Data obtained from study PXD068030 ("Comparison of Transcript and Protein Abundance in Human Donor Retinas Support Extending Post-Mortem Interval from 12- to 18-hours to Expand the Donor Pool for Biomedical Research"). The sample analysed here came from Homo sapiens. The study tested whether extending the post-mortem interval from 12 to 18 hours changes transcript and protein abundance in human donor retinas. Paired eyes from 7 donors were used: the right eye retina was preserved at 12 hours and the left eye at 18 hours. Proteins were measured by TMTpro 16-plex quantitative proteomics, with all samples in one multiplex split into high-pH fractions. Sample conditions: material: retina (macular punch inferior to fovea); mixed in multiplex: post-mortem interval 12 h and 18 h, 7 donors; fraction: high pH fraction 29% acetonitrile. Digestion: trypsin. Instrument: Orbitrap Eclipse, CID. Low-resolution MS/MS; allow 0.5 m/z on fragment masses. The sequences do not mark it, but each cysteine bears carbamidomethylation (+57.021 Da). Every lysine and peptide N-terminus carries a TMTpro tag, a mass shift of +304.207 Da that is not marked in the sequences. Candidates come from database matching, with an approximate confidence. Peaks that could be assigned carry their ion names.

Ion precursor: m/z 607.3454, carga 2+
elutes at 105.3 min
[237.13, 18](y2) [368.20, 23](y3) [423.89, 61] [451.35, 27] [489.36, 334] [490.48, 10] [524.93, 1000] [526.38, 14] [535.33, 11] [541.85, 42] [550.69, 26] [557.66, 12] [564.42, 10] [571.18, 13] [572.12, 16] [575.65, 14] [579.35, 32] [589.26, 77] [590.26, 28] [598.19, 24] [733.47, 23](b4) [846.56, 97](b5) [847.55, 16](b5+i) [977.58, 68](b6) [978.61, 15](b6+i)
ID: ITDVIMAF, 0.80; alternatively other, 0.20
Observed mass: 1212.676 Da